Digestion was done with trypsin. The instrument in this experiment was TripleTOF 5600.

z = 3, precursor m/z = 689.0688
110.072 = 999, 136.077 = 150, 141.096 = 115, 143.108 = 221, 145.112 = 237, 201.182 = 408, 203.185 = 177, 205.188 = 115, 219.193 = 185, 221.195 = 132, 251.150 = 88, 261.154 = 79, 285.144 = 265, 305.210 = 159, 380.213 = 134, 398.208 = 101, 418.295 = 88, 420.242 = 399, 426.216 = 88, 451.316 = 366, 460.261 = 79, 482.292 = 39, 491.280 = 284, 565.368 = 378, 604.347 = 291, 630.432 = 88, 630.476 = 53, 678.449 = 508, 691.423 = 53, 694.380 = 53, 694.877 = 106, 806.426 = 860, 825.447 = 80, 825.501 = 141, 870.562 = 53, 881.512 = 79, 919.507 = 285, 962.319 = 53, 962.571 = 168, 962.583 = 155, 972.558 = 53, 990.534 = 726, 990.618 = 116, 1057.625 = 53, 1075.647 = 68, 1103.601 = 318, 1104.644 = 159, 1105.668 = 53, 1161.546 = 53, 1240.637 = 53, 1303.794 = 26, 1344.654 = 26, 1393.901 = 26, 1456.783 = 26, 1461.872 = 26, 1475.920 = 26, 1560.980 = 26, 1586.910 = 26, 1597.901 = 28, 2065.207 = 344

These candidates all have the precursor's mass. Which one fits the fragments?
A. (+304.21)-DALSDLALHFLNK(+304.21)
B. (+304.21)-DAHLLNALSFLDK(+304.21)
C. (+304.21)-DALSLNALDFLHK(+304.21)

(+304.21)-DALSDLALHFLNK(+304.21) (A).

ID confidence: 0.99
Identified fragments: Imm-H 110.072; b5 806.426; b7 990.534; y3 678.449; b1 420.242; y2 565.368; y1 451.316; precursor 2065.207; b6 919.507; b2 491.280; y5 962.571; y4 825.501; int LH 251.150; y6 1075.647; b10^2 694.380